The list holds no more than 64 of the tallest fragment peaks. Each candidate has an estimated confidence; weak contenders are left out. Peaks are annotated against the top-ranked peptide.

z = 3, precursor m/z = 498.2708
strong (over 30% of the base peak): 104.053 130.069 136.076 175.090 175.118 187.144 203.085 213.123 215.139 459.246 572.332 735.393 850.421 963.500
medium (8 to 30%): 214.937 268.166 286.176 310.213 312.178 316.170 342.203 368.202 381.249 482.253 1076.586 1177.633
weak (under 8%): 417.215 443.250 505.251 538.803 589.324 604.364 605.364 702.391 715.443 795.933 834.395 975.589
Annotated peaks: 104.053: Imm-M | 136.076: Imm-Y | 175.090: a(2)+ | 175.118: y(1)+ | 187.144: internal LT-CO | 203.085: b(2)+ | 215.139: internal LT | 268.166: internal ALT-H2O | 286.176: internal ALT | 312.178: y(2)+ | 316.170: b(3)+ | 342.203: internal LLD | 368.202: y(5)++ | 417.215: b(4)+ | 443.250: internal TLLD | 459.246: y(3)+ | 482.253: y(7)++ | 538.803: y(8)++ | 572.332: y(4)+ | 589.324: y(9)++ | 735.393: y(5)+ | 850.421: y(6)+ | 963.500: y(7)+ | 1076.586: y(8)+ | 1177.633: y(9)+
Peptide call: MALTLLDYLFHR (confidence 0.99)
Chemical formula: C70H109N17O17S; Theoretical neutral mass: 1491.7908 Da; Matched intensity: 85%; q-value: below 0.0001; From protein: Protein BANP (Banp, Q8VBU8); Residues: 259-270; Neutral mass: 1491.791 Da; Residues whose order the peaks leave open: M1-A2

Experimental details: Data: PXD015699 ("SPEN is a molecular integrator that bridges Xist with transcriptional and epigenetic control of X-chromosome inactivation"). Sample origin: Mus musculus. Recorded for this sample: material: nuclear extract; extract: GFP-trap immunoprecipitate. The protein sample was treated with trypsin for digestion. How were the spectra acquired? On Q Exactive HF-X, using HCD.